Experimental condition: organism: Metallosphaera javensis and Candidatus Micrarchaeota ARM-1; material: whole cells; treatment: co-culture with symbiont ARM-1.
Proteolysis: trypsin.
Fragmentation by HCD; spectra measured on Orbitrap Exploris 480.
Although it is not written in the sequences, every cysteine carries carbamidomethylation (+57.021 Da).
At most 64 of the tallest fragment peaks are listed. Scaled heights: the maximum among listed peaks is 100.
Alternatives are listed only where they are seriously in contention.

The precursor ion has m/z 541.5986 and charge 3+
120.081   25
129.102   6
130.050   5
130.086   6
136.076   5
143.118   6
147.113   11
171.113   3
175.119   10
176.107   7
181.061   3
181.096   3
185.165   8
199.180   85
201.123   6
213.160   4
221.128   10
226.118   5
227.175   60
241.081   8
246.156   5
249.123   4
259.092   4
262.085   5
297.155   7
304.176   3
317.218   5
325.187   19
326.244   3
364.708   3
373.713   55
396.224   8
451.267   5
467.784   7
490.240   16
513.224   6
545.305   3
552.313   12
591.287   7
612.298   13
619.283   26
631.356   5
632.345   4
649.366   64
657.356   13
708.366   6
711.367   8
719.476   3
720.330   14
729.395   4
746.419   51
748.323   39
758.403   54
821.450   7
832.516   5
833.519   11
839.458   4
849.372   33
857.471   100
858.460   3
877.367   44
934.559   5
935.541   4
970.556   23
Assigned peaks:
175.12 y1 +R
451.27 y3 +YI
552.31 y4 +T
649.37 y5 +P
325.19 y5 2+
746.42 y6 +P
373.71 y6 2+
304.18 b2 +RF
490.24 b4 +GE
619.28 b5 +E
748.32 b6 +E
877.37 b7 +E
631.36 y5-H2O
632.35 y5-NH3
729.40 y6-NH3
364.71 y6-H2O 2+
591.29 a5
720.33 a6
849.37 a7
120.08 immonium F
136.08 immonium Y
Best hit: RFGEEEEPPTYIR (99%)
PTMs: none
Elemental formula: C72H107N19O24
Monoisotopic mass: 1621.7736 Da
Precursor mass error: +0.2 ppm
Cleavages seen: 9 of 12
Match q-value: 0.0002
Measured neutral mass: 1621.774 Da